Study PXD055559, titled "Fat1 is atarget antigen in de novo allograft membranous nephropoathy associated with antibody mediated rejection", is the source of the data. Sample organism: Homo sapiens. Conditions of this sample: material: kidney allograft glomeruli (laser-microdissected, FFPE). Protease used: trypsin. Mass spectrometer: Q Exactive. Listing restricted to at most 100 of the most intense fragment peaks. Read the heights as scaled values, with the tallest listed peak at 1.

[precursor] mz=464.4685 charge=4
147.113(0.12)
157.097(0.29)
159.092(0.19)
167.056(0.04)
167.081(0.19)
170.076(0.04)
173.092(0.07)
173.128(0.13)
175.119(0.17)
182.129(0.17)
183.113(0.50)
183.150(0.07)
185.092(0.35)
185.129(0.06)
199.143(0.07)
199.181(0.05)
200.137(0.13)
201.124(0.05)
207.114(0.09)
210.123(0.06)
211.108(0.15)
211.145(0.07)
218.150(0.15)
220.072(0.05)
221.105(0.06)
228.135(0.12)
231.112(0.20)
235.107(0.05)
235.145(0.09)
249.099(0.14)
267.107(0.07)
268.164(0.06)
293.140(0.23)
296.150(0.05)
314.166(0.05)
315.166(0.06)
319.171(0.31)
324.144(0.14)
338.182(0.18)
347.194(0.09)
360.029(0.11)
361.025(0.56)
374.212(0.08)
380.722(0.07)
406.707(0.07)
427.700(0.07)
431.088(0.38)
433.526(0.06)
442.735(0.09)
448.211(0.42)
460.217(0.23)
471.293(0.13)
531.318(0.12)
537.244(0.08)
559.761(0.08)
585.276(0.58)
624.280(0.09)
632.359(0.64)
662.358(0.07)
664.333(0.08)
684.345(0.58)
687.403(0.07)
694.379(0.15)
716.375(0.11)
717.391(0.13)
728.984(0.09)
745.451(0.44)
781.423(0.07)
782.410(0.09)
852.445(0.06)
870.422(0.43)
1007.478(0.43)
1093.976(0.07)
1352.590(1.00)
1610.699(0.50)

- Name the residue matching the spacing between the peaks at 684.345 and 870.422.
  The spacing of 186.077 matches tryptophan (W), whose residue mass is 186.079.

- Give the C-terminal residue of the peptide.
  Arginine (R)

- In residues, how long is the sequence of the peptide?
  15 amino acid residues.

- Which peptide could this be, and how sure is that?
  QVQFSEEHWVHESGR
Confidence: 0.99

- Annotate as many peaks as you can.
  159.092 = immonium W, 175.119 = y1, 200.137 = a2, 207.114 = int(FS-CO), 210.123 = b2-H2O, 211.108 = b2-NH3, 228.135 = b2, 235.107 = int(FS), 249.099 = int(EH-H2O), 267.107 = int(EH), 293.140 = y5++, 296.150 = int(HW-CO), 319.171 = y3, 324.144 = int(HW), 338.182 = b3-H2O, 448.211 = y4, 460.217 = p-NH3++++, 559.761 = y9-H2O++, 585.276 = y5, 624.280 = y10-H2O++, 684.345 = y6, 870.422 = y7, 1007.478 = y8, 1352.590 = y11, 1610.699 = y13-NH3

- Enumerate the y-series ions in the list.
  y1, y3, y4, y5, y6, y7, y8 and y11.

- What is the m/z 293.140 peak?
  mz=293.140; ion=y5++; description=the last 5 residues (HESGR), charge 2+

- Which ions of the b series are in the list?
  b2.

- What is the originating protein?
  Basement membrane-specific heparan sulfate proteoglycan core protein (HSPG2, P98160), residues 661 to 675.